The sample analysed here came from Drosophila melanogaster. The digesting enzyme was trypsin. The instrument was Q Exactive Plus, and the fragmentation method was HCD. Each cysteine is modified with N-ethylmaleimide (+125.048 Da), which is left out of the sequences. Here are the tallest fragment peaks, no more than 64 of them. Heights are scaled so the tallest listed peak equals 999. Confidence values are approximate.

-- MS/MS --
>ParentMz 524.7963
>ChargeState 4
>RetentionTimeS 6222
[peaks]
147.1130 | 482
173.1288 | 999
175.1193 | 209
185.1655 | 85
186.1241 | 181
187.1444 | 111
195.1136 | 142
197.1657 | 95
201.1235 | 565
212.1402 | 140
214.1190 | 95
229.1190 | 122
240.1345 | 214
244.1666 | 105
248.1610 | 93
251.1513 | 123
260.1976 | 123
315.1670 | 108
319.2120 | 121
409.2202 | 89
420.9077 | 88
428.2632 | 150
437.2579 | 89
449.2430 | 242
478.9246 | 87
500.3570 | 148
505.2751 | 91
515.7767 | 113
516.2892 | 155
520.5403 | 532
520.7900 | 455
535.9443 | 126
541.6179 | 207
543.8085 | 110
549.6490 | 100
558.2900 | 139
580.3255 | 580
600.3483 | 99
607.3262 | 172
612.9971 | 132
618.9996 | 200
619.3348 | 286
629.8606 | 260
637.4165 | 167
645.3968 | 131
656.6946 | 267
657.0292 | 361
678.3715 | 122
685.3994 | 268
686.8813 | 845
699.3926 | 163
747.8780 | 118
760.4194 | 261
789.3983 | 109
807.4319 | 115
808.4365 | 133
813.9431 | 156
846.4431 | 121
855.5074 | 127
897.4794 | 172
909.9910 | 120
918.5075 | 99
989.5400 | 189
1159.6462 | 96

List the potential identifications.
KLDLTQHHLIHDGNLTIK (prob. 99%)

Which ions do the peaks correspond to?
147.1130 → y1+
260.1976 → y2+
420.9077 → y11+++
449.2430 → y8++
520.5403 → precursor-NH3++++
520.7900 → precursor-NH3++++ 13C
541.6179 → b14+++
543.8085 → b9++
600.3483 → b10++
612.9971 → b16+++
618.9996 → y16+++
619.3348 → y16+++ 13C
645.3968 → y6+
656.6946 → y17+++
657.0292 → y17+++ 13C
699.3926 → precursor+++
760.4194 → y7+
813.9431 → y14++
897.4794 → y8+
909.9910 → b16-H2O++
Further peaks fit a co-eluting peptide: SLNVGLATADRNITK, charge 3, m/z 524.96; its peaks: b2+ 201.1235, y2+ 248.1610, b3+ 315.1670, y8+ 918.5075, y9+ 989.5400, y11+ 1159.6462